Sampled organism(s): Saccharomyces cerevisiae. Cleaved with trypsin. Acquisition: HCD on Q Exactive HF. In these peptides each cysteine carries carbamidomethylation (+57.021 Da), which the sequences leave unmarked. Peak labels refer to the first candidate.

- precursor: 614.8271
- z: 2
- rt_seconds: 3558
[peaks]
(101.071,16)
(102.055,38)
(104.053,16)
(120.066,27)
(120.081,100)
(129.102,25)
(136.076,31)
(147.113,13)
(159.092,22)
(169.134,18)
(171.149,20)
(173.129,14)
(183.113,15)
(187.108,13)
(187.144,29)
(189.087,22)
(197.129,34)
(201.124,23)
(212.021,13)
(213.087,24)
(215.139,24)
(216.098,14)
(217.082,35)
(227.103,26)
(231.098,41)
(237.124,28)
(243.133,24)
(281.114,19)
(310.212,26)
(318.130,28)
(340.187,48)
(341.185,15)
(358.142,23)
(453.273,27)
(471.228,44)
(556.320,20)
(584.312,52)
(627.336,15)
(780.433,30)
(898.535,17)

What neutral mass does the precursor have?
Multiplying (m/z − 1.00728) by 2 gives a neutral mass of 1227.640 Da.

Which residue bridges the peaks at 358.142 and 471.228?
The distance between the peaks is 113.086, which fits the residue mass of leucine or isoleucine (L/I), 113.084.

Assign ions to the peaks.
120.066 is y1 +T, 358.142 is b3 +MPE, 471.228 is b4 +L, 584.312 is b5 +I, 780.433 is b7 +PV, 102.055 is y1-H2O, 231.098 is y2-H2O, 318.130 is y3-H2O, 627.336 is y6-H2O, 556.320 is a5, 310.212 is internal-IPV, 340.187 is internal-PEL, 453.273 is internal-PELI, 104.053 is imm M

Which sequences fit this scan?
MPELIPVLSET, probability 99%

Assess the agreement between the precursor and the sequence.
Referenced to the computed m/z of 614.8283, the error is -2.0 ppm.